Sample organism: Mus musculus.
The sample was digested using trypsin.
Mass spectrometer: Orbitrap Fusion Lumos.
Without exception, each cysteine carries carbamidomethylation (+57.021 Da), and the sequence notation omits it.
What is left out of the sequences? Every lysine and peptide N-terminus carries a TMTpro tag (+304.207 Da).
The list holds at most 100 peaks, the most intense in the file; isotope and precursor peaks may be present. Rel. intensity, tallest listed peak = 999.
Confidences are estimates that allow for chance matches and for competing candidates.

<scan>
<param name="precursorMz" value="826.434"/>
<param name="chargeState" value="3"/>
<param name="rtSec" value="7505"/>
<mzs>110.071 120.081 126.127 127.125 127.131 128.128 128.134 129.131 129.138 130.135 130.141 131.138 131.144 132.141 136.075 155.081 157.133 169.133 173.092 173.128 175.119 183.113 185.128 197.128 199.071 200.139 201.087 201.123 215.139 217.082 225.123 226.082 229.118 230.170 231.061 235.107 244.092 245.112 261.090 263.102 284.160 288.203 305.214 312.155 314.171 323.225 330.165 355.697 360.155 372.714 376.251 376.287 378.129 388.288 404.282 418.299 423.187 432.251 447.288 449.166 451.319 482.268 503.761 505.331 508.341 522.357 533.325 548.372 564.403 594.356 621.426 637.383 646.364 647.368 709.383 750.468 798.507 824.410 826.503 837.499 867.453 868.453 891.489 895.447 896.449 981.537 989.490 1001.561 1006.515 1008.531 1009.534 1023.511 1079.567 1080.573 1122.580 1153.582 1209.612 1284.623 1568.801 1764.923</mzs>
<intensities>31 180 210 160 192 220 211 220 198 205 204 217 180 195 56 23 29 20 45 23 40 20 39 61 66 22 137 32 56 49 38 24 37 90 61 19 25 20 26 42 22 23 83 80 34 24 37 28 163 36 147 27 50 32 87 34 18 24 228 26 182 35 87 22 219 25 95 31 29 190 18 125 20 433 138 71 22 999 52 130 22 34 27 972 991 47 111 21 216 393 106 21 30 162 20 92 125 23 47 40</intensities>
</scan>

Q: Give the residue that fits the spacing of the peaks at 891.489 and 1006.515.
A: Difference 115.026, in line with aspartate (D) (residue mass 115.027).

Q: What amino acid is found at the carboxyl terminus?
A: That is lysine (K).

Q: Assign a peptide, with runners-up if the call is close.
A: VENPFDFMENISLEGK
Estimated confidence: almost certain, 99%

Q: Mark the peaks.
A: y1 +K 451.319, y2 +G 508.341, y3 +E 637.383, y4 +L 750.468, y5 +S 837.499, b1 +V 404.282, b2 +E 533.325, b3 +N 647.368, b5 +PF 891.489, b6 +D 1006.515, b7 +F 1153.582, b8 +M 1284.623, y11-H2O 1568.801, b6-NH3 989.490, a1 376.287, a2 505.331, internal SLE-H2O 312.155, internal SLE 330.165, internal PFD 360.155, Imm-F 120.081, intact tag 305.214, reporter 126.127, reporter 127.125, reporter 127.131, reporter 128.128, reporter 128.134, reporter 129.131, reporter 129.138, reporter 130.135, reporter 130.141, reporter 131.138, reporter 131.144, reporter 132.141

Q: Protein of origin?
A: Ribonucleoside-diphosphate reductase subunit M2 (Rrm2, P11157), residues 344 to 359.

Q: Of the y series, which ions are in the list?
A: y1, y2, y3, y4 and y5.

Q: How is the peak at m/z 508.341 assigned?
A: m/z 508.341: y2, the last 2 residues (GK), charge 1+.

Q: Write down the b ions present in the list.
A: b1, b2, b3, b5, b6, b7 and b8.